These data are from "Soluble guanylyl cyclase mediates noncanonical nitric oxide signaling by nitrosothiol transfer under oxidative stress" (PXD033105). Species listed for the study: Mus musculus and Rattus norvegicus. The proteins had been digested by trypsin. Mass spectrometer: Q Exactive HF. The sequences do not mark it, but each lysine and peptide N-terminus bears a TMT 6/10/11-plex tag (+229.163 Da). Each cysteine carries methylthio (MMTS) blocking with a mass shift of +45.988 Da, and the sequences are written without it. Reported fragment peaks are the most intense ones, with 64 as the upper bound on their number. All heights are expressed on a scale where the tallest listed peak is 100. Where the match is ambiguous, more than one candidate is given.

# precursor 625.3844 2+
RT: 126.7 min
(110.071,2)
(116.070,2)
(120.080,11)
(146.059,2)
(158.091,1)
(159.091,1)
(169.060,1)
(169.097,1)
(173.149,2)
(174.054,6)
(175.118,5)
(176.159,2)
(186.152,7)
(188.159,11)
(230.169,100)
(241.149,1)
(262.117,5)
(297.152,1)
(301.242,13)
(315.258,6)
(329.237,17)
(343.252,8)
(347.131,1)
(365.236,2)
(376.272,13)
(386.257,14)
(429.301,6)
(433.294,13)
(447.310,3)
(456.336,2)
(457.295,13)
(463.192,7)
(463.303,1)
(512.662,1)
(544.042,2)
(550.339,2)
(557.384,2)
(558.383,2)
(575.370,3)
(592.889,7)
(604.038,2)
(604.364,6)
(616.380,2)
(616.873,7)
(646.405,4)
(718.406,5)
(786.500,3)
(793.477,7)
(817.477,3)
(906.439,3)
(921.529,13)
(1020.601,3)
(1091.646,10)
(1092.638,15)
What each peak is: y_1 +K 376.272, y_2 +G 433.294, y_4 +NV 646.405, y_5 +F 793.477, y_7 +GA 921.529, b_1 +V 329.237, b_2 +G 386.257, b_3 +A 457.295, b_4 +F 604.364, b_5 +N 718.406, b_6 +V 817.477, a_1 301.242, a_3 429.301, parent-H2O^2+ 616.380, parent-NH3^2+ 616.873, immonium F 120.080, cleaved tag 230.169
Plausible peptides: {"VGAFNVGK": "secure"}
Modifications: only the fixed ones
Calculated mass: 1248.7596 Da
Precursor mass error: -4.3 ppm
Explained intensity: 64%
Bonds covered: 7 of 7
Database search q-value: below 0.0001
Residues whose order the peaks leave open: none